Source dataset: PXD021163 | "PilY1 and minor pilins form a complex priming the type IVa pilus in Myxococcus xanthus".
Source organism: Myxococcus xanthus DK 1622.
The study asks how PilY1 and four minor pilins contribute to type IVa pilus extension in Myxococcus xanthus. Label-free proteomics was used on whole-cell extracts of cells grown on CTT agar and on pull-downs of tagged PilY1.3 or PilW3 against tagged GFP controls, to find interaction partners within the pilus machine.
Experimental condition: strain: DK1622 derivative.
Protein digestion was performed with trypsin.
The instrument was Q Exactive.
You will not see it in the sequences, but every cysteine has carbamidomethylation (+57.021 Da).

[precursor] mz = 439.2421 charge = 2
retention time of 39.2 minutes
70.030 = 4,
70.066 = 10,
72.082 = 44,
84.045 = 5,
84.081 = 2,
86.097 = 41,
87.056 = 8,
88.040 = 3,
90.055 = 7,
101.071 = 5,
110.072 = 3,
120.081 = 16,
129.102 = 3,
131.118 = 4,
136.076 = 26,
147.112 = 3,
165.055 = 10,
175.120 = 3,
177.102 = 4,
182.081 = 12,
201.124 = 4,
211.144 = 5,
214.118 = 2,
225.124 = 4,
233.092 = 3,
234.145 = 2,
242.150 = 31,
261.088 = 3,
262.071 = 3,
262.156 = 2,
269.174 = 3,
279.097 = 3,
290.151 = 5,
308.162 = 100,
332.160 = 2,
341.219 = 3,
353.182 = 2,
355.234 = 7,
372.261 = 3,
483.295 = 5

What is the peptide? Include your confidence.
IQLQVNY - good, 95%

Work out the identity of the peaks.
182.081: y1; 242.150: b2; 355.234: b3; 483.295: b4; 279.097: y2-NH3; 225.124: b2-NH3; 214.118: int VN; 341.219: int LQV; 72.082: immonium V; 84.045: immonium Q-NH3; 86.097: immonium L/I; 87.056: immonium N; 101.071: immonium Q; 136.076: immonium Y